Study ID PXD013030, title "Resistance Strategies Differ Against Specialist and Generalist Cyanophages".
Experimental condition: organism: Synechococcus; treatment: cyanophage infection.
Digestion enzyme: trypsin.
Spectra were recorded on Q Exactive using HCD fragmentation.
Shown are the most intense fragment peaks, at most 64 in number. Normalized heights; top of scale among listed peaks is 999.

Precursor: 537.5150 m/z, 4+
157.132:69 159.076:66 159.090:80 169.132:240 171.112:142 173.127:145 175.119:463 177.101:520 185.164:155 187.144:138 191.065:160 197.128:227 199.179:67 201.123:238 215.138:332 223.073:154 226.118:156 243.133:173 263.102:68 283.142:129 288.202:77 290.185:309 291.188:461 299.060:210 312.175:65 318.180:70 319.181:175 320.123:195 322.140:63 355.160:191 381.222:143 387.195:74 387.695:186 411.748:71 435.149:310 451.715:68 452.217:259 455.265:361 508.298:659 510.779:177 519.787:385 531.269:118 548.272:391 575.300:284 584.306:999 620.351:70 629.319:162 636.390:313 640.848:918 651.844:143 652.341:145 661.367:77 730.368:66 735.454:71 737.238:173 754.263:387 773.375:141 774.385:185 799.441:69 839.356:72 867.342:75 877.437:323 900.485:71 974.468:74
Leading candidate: (cam)-FDDFDGLLEESSVKPVHR
Probability correct: 65%
Other candidates: n/a
Labelled peaks: 175.119 y1 | 312.175 y2 | 508.298 y4 | 636.390 y5 | 735.454 y6 | 411.748 y7++ | 455.265 y8++ | 519.787 y9++ | 584.306 y10++ | 640.848 y11++ | 320.123 b2 | 435.149 b3 | 754.263 b6 | 867.342 b7 | 510.779 y9-H2O++ | 575.300 y10-H2O++ | 177.101 a1 | 839.356 a7 | 169.132 int PV-CO | 171.112 int GL | 197.128 int PV | 215.138 int LE-CO | 243.133 int LE | 263.102 int DF